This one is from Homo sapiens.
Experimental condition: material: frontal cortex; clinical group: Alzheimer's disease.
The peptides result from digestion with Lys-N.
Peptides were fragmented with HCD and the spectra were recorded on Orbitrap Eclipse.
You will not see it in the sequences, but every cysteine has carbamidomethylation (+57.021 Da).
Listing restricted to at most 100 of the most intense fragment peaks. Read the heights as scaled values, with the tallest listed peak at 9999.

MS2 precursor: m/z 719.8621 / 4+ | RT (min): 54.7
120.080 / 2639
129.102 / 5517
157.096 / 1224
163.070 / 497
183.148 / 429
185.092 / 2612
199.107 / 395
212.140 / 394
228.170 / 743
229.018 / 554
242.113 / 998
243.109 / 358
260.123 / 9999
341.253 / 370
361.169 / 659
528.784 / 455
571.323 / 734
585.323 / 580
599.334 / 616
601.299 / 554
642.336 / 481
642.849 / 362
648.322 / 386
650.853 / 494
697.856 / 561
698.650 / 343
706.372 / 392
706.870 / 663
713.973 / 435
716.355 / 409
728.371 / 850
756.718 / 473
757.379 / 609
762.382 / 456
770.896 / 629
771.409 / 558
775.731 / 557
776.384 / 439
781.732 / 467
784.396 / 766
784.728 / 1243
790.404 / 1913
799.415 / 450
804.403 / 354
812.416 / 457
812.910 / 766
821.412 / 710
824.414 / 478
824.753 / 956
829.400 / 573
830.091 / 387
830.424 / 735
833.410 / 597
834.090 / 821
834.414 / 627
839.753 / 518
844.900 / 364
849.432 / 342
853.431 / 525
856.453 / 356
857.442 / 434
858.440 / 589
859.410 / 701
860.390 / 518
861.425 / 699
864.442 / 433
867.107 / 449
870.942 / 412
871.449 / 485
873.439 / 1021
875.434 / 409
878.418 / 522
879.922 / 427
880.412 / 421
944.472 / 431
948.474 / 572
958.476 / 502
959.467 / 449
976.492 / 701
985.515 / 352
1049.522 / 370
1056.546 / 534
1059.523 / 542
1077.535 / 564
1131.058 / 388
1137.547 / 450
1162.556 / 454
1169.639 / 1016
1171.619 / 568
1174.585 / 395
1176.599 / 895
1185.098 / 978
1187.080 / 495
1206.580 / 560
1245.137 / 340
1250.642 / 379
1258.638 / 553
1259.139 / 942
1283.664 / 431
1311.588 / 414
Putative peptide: KVLEEEKEAINQETVQQRDTFTPSG
Confidence: 99%
Mods: none; Formula: C122H198N34O46; Precursor mass error: -0.2 ppm; Intensity explained: 50%; Backbone bonds with an ion: 18 of 24; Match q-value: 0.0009; Precursor neutral mass: 2875.419 Da; Specificity: one end was not made by the enzyme; Order not shown by the fragments: K1-V2, K7-E8, R18-D19, S24-G25
Assigned peaks:
260.123: y_3
120.080: imm. F
185.092: PS internal
790.404: b_20+++
157.096: PS-CO internal
1169.639: b_10
242.113: y_3-H2O
1185.098: b_20++
1259.139: b_21++ isotope
1176.599: b_20-NH3++
728.371: b_6
812.910: b_14-NH3++
228.170: b_2
821.412: b_14++
706.870: b_12++ isotope
361.169: y_4
770.896: b_13++
599.334: b_5
585.323: b_10++
697.856: b_12-NH3++
1258.638: b_21++
1056.546: b_9
163.070: y_2
871.449: b_15++ isotope
642.336: b_11++
756.718: b_19+++
812.416: b_14-H2O++
762.382: b_13-NH3++
528.784: b_9++
1283.664: b_11
880.412: y_8
870.942: b_15++
199.107: TP internal
706.372: b_12++
341.253: b_3
243.109: NQ internal
985.515: b_8